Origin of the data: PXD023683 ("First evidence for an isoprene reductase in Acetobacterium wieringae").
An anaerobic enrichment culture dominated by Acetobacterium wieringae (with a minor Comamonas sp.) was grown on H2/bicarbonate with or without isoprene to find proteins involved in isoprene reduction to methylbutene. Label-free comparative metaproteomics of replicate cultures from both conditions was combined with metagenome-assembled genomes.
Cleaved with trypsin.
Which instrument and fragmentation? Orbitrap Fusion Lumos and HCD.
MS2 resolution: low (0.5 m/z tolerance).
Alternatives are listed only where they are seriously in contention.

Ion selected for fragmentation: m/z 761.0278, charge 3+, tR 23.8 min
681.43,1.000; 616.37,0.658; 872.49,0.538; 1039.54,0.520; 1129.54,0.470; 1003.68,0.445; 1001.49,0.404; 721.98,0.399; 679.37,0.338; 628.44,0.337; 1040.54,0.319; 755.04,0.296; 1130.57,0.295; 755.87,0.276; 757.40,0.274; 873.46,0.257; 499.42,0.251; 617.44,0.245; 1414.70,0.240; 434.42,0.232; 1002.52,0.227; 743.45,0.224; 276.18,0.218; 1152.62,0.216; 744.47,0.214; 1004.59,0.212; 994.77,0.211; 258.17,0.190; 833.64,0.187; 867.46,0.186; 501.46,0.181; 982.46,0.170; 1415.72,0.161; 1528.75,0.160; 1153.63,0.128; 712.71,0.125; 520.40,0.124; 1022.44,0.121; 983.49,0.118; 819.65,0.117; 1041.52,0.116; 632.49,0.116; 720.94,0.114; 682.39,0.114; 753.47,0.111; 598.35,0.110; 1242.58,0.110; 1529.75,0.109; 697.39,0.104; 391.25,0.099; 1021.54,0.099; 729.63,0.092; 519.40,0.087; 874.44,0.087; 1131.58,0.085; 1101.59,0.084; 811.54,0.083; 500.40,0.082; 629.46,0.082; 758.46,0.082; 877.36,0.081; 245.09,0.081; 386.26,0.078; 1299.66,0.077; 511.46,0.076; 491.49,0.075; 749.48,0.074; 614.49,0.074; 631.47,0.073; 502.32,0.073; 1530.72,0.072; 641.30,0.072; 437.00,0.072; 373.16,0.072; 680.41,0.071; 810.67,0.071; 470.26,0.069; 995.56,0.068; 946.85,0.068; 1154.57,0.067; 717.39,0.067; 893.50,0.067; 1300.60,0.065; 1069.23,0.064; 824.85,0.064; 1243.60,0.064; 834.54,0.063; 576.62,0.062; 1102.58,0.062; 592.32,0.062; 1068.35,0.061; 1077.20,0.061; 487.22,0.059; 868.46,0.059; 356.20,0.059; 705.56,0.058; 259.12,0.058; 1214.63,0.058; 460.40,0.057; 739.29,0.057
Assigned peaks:
- 258.17: y2-H2O
- 276.18: y2
- 373.16: y3-H2O
- 386.26: b4
- 391.25: y3
- 434.42: y7²⁺
- 437.00: b8²⁺
- 499.42: b5
- 500.40: b5 13C
- 501.46: b9²⁺
- 519.40: y4
- 520.40: y9²⁺
- 598.35: y5-H2O
- 616.37: y5
- 617.44: y5 13C
- 628.44: b6
- 629.46: b6 13C
- 705.56: y12²⁺
- 712.71: b19³⁺
- 753.47: y6
- 755.04: precursor-H2O³⁺
- 757.40: b7
- 758.46: b7 13C
- 833.64: b15²⁺
- 867.46: y7
- 868.46: y7 13C
- 872.49: b8
- 873.46: b8 13C
- 982.46: y8
- 1001.49: b9
- 1002.52: b9 13C
- 1003.68: b18²⁺
- 1021.54: y9-H2O
- 1039.54: y9
- 1040.54: y9 13C
- 1129.54: b10
- 1130.57: b10 13C
- 1152.62: y10
- 1153.63: y10 13C
- 1242.58: b11
- 1243.60: b11 13C
- 1299.66: b12
- 1300.60: b12 13C
- 1414.70: b13
- 1415.72: b13 13C
- 1528.75: b14
- 1529.75: b14 13C
Leading candidate: RGTALEEDEQLGN[+0.9840]NHPKDEK
Posterior probability: 85%
Not ruled out: RGTALEEDEQLGNN[+0.9840]HPKDEK [10%]
Too few site-determining ions to place the modification firmly.
Chemical formula: C93H149N29O38 | Calculated monoisotopic mass: 2280.0618 Da | Explained intensity: 60% | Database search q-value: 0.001 | Stretches of unproven order: R1-A4